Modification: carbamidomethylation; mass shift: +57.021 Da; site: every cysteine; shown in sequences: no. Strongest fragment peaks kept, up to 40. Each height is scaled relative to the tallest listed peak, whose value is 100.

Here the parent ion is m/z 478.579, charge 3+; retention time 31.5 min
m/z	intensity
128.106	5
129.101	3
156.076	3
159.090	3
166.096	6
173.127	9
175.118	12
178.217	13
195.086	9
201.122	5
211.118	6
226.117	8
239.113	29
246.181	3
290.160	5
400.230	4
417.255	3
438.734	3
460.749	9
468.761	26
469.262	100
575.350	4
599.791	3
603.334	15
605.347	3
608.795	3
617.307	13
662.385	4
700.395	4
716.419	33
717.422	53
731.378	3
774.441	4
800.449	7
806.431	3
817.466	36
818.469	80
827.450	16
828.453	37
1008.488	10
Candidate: VTPQSDGSSSK[GG]VK (prob. 85%); else anything else (prob. 15%)
PTMs: a diglycine remnant of ubiquitin on K11; Intensity explained: 10%; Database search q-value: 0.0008; Source protein: Heat shock 70 kDa protein 4 (HSPA4, P34932); Order not fixed by the main ion series: V1-T2, P3-Q4, S5-D6, G7-S8, S10-K11, V12-K13
What each peak is: 617.307 y11(2+) | 1008.488 y9 | 173.127 a2 | 201.122 b2 | 575.350 y4 | 662.385 y5 | 608.795 y11-NH3(2+) | 246.181 y2 | 129.101 y1-H2O | 806.431 y7

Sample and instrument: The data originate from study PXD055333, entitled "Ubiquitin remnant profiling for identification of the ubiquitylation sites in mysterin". The analysed material came from Homo sapiens. Experimental condition: strain: HEK293T; material: cells; genotype: mysterin RING finger and RZ finger mutant (H4014N/H4509A) overexpression; extract: K-ε-GG ubiquitin remnant peptide enrichment. The protease here was trypsin. Fragmentation was carried out by HCD, with Orbitrap Fusion Lumos as the instrument.